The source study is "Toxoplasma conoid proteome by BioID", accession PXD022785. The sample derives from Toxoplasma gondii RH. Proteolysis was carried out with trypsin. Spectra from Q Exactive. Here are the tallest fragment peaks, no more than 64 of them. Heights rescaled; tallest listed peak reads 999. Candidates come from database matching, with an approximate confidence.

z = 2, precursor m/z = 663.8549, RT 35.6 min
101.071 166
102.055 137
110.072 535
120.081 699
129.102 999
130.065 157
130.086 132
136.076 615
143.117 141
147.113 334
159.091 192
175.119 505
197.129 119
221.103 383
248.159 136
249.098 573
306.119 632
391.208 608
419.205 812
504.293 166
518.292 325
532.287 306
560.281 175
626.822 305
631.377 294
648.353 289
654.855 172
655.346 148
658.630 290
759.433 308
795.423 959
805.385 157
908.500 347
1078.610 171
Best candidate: [Gln->pyro-Glu]-QHGLIFLETSAK
Conf.: 0.99
Chemical formula: C61H95N15O18 | Mass error: -2.0 ppm | Cleavages seen: 6 of 11 | Order not fixed by the main ion series: Q1-H2, L7-A11
What each peak is: 101.071 Imm-Q, 102.055 Imm-E, 110.072 Imm-H, 120.081 Imm-F, 129.102 y1-H2O, 130.086 y1-NH3, 147.113 y1, 221.103 a2, 249.098 b2, 306.119 b3, 391.208 a4, 419.205 b4, 504.293 a5, 532.287 b5, 648.353 y6, 654.855 parent-H2O++, 655.346 parent-NH3++, 795.423 y7, 908.500 y8, 1078.610 y10